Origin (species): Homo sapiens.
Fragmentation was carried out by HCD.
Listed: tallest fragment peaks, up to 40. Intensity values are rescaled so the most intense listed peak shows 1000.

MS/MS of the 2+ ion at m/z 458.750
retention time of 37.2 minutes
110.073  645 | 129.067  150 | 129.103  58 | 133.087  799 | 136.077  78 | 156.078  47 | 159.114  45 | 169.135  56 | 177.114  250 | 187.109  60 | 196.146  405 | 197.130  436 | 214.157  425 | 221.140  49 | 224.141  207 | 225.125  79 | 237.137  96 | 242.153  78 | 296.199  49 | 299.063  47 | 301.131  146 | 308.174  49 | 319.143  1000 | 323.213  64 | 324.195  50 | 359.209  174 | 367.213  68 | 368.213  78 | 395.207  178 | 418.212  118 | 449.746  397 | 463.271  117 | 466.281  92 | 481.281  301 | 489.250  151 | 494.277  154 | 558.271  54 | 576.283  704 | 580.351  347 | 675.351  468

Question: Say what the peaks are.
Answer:
319.143  y2+
418.212  y3+
489.250  y4+
576.283  y5+
675.351  y6+
242.153  b2+
368.213  b7++
301.131  y2-H2O+
558.271  y5-H2O+
224.141  b2-H2O+
225.125  b2-NH3+
323.213  b3-H2O+
324.195  b3-NH3+
481.281  b5-H2O+
580.351  b6-H2O+
359.209  b7-H2O++
214.157  a2+
449.746  parent-H2O++
159.114  int(VS-CO)
187.109  int(VS)
237.137  int(VH)
308.174  int(AVH)
395.207  int(SAVH)
110.073  imm(H)
136.077  imm(Y)

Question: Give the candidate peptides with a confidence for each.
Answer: {"QIVSAVHY": "99%"}